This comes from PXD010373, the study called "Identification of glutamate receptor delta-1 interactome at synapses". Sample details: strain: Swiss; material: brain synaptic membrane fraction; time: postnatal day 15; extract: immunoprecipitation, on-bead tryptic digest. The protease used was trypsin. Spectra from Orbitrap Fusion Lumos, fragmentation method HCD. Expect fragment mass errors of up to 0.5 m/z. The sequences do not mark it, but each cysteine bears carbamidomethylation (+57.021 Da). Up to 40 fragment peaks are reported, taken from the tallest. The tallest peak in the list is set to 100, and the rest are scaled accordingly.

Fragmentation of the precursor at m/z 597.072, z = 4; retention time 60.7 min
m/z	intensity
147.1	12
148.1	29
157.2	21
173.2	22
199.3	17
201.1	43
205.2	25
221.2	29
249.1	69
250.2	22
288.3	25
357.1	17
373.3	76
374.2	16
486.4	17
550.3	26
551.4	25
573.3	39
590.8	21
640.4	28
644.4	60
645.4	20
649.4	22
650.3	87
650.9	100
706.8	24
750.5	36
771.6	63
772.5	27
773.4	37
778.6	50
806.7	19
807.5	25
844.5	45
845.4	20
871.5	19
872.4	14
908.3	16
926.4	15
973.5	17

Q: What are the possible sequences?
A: DLVRKPYVVNDLEAEASLPEK
Assignment confidence: almost certain, 99%
Other contenders: none

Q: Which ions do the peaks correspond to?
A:
147.1  y1+
201.1  a2+
373.3  y3+
374.2  y3+ isotope
486.4  y4+ or b8++
573.3  y5+
644.4  y6+
645.4  y6+ isotope
649.4  y12-H2O++
650.3  b11++
706.8  b12++
771.6  b13++
773.4  y7+
844.5  y8+
845.4  y8+ isotope
871.5  b15++
973.5  y9+

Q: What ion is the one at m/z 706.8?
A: That's b12++ at m/z 706.8, in other words the first 12 residues (DLVRKPYVVNDL), charge 2+.